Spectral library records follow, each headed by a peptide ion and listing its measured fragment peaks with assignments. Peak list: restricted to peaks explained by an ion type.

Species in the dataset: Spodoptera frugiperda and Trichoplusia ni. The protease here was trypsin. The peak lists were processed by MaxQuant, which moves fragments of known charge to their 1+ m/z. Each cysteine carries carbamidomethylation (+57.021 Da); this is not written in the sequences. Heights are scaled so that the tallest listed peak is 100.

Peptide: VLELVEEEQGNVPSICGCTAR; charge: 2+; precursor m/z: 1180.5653
• 175.1189 — 8 <y1+>
• 185.1650 — 9 <a2+>
• 213.1597 — 16 <b2+>
• 215.1391 — 2 <int LE-CO>
• 229.1180 — 4 <int VE>
• 241.0820 — 2 <int EE-H2O>
• 243.1339 — 9 <int LE>
• 246.1564 — 2 <y2+>
• 259.0920 — 4 <int EE>
• 324.1917 — 3 <b3-H2O+>
• 342.2022 — 27 <b3+>
• 347.2038 — 2 <y3+>
• 356.2183 — 7 <int LEL>
• 358.1607 — 4 <int VEE>
• 388.1353 — 2 <int EEE>
• 427.2913 — 4 <a4+>
• 455.2869 — 15 <b4+>
• 471.2456 — 4 <int ELVE>
• 554.3552 — 4 <b5+>
• 564.2567 — 9 <y5+>
• 683.3994 — 4 <b6+>
• 724.2854 — 16 <y6+>
• 812.4426 — 4 <b7+>
• 837.3718 — 3 <y7+>
• 924.4020 — 3 <y8+>
• 941.4833 — 2 <b8+>
• 1003.4401 — 2 <y9-H2O+>
• 1004.4283 — 5 <y9-NH3+>
• 1021.4542 — 100 <y9+>
• 1120.5272 — 11 <y10+>
• 1234.5756 — 5 <y11+>
• 1291.5881 — 21 <y12+>
• 1339.6620 — 2 <b12+>
• 1402.6284 — 4 <y13-NH3+>
• 1419.6444 — 10 <y13+>
• 1548.6898 — 10 <y14+>
• 1677.7305 — 8 <y15+>
• 1806.7681 — 5 <y16+>
• 1905.8391 — 4 <y17+>
Reliability: 0.99